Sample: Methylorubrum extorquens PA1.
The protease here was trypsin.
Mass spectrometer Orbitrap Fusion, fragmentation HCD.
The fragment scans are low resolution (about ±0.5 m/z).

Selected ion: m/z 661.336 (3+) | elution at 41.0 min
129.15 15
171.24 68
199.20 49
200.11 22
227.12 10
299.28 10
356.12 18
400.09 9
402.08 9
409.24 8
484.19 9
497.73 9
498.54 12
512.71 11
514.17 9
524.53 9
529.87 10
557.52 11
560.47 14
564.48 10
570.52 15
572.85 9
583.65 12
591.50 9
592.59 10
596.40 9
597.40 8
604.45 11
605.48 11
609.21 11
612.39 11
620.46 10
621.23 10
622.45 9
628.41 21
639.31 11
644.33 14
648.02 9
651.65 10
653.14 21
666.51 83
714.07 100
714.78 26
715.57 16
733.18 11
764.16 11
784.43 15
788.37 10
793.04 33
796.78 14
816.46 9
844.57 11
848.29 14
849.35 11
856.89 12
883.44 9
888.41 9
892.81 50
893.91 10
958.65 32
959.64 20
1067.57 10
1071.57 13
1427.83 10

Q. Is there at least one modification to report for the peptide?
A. No, there is none to report.

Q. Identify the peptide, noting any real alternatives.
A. VVAQGTPEEIAASTASHTGR, almost certain

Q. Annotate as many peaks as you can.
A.
| m/z | ion |
|---|---|
| 171.24 | a2+ |
| 199.20 | b2+ |
| 512.71 | b10++ |
| 628.41 | y6+ |
| 714.07 | y14++ |
| 793.04 | y16++ |
| 816.46 | y8+ |
| 856.89 | y17++ |
| 883.44 | y18-H2O++ or a9+ |
| 892.81 | y18++ |
| 958.65 | y10+ |
| 959.64 | y10+ isotope |
| 1071.57 | y11+ |